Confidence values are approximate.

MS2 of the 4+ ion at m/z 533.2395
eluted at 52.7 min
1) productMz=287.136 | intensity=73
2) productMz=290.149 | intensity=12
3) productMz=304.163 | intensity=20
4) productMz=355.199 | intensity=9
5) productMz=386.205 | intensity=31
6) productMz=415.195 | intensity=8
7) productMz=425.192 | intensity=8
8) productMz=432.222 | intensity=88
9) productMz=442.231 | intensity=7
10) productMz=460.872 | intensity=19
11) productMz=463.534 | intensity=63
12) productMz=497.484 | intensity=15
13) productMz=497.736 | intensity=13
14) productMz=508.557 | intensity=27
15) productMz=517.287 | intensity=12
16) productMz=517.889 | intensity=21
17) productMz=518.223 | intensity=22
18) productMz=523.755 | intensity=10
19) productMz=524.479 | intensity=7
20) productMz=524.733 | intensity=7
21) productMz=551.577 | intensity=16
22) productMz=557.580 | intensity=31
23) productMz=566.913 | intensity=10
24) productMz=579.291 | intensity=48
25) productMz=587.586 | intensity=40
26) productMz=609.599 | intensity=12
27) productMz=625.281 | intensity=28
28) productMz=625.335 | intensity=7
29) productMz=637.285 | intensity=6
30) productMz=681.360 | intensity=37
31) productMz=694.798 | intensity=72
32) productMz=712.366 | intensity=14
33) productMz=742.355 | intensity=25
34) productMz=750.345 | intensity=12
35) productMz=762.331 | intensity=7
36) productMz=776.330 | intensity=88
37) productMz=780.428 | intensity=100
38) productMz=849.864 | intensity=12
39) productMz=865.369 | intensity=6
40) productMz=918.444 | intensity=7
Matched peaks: y2-NH3 at 287.136; y4++ at 290.149; y2 at 304.163; y3-NH3 at 415.195; b10+++ at 425.192; y3 at 432.222; y10+++ at 460.872; b11+++ at 463.534; y15++++ at 497.484; y15++++ M+1 at 497.736; b12+++ at 517.889; b12+++ M+1 at 518.223; b13+++ at 566.913; y4 at 579.291; y13+++ at 587.586; b14+++ at 609.599; y14+++ at 625.281; b10++ at 637.285; b11++ at 694.798; y5 at 742.355; b6 at 750.345; b12++ at 776.330; b13++ at 849.864; b7 at 865.369
ID: [Formyl]-DLLHNEDRHDDYFQER
Probability correct: 0.80

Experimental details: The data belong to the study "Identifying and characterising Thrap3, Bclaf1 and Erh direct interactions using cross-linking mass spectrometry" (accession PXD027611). The sample derives from Mus musculus. Nuclear extract anti-ARID1A IP on Protein G Dynabeads, on-bead DSSO cross-linking, Tris quench, LysC/trypsin digestion, high-pH reversed-phase fractionation (8 fractions), nanoLC C18 Orbitrap Lumos, CID-MS2/MS3 targeted on DSSO mass difference. Sample details: strain: mouse embryonic stem cells; material: nuclear extract; treatment: DSSO cross-linking; extract: anti-ARID1A immunoprecipitation, high-pH reversed-phase fractionated. Proteolysis: trypsin. The fragmentation method was CID, and the measurements were made on Orbitrap Fusion Lumos.